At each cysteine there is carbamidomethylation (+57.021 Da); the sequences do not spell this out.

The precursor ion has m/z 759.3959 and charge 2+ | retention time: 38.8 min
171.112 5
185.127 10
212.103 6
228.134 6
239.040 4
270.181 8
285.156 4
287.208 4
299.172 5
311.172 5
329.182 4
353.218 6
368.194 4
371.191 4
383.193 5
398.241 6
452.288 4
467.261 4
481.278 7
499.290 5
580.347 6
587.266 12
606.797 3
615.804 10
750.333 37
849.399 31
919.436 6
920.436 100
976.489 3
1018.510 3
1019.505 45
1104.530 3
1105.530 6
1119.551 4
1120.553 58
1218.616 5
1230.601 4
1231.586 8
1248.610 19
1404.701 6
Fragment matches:
185.13 → y1
371.19 → y3
587.27 → y5
750.33 → y6
849.40 → y7
920.44 → y8
1019.51 → y9
1120.55 → y10
1248.61 → y11
1404.70 → y13
171.11 → b2
270.18 → b3
398.24 → b4
499.29 → b5
1230.60 → y11-H2O
1231.59 → y11-NH3
615.80 → y11-H2O^2
481.28 → b5-H2O
580.35 → b6-H2O
228.13 → internal-VQ
285.16 → internal-GVQ
311.17 → internal-VQT-H2O
329.18 → internal-VQT
Candidate: LGVQTVAVYSEADR[Label:13C(6)15N(4)]
Match confidence: confident
Formula: C59[13C]6H106N14[15N]4O23; Calculated mass: 1516.7761 Da; Error: +0.8 ppm; Bonds covered: 11 of 13; Protein match: Methylcrotonoyl-CoA carboxylase subunit alpha, mitochondrial (MCCC1, Q96RQ3); Observed mass: 1516.777 Da

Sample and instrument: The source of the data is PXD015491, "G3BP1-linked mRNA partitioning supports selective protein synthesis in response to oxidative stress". The sample derives from Homo sapiens. For digestion, trypsin was used. Acquisition: HCD on Orbitrap Fusion Lumos.